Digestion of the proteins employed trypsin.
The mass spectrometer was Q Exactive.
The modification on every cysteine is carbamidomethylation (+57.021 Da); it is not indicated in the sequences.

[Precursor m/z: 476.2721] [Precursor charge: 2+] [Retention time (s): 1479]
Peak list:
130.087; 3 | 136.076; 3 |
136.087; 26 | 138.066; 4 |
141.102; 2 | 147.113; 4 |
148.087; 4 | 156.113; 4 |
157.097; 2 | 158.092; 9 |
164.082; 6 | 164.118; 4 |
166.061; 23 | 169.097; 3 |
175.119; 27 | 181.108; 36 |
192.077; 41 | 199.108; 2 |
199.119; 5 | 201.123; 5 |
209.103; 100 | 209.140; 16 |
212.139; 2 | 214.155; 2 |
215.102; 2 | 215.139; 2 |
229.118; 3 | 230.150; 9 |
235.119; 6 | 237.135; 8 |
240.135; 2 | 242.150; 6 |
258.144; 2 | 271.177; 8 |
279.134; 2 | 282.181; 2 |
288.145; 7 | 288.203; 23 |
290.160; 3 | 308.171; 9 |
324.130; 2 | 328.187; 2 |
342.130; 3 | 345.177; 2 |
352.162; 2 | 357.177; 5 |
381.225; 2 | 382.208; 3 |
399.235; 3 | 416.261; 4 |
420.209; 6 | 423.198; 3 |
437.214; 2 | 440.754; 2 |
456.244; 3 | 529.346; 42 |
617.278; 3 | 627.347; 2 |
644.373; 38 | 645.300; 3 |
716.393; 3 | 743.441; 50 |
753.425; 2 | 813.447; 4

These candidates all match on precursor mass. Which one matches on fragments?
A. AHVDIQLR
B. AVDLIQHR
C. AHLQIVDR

Which one? A, AHVDIQLR. Matched b and y fragment ions: 10 for A, 2 for B and 4 for C.

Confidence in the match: secure, 99%
Peak assignments: {"y1-NH3+": 158.092, "y1+": 175.119, "a2+": 181.108, "DI-CO internal": 201.123, "b2+": 209.103, "HV-CO internal": 209.140, "IQ-CO internal": 214.155, "VD internal": 215.102, "DI internal": 229.118, "HV internal": 237.135, "IQ internal": 242.150, "y2-NH3+": 271.177, "y2+": 288.203, "b3-H2O+": 290.160, "b3+": 308.171, "VDI internal": 328.187, "HVD internal": 352.162, "DIQ internal": 357.177, "y3-NH3+": 399.235, "y3+": 416.261, "b4+": 423.198, "y7++": 440.754, "VDIQ internal": 456.244, "y4+": 529.346, "y5-NH3+": 627.347, "y5+": 644.373, "y6+": 743.441}